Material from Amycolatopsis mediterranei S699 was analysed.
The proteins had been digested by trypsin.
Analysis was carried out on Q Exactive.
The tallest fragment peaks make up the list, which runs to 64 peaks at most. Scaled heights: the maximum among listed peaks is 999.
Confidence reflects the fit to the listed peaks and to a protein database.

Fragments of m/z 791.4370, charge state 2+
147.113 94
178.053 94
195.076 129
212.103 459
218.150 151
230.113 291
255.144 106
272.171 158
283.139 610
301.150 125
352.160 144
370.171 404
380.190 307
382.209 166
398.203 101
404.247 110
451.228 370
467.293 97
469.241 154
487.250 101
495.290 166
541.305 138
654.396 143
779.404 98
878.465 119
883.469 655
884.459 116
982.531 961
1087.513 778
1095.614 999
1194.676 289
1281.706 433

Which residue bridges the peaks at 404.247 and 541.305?
Between the peaks lies a gap of 137.058, matching histidine (H), for which the residue mass is 137.059.

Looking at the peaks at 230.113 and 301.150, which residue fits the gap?
The difference is 71.037, which corresponds to alanine (A), residue mass 71.037.

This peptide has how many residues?
It has 16 residues.

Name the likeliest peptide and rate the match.
AGTASVLVNDLHSVAK
How sure: 0.99
Could also be: none found

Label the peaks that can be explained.
* 147.11 = y1
* 212.10 = b3-18
* 218.15 = y2
* 230.11 = b3
* 283.14 = b4-18
* 301.15 = b4
* 370.17 = b5-18
* 404.25 = y4
* 469.24 = b6-18
* 487.25 = b6
* 541.31 = y5
* 654.40 = y6
* 883.47 = y8
* 982.53 = y9
* 1095.61 = y10
* 1194.68 = y11
* 1281.71 = y12

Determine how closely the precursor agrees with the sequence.
Theoretical m/z 791.4334; mass error +4.6 ppm.

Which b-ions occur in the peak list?
b3, b4 and b6.

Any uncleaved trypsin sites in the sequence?
No, none.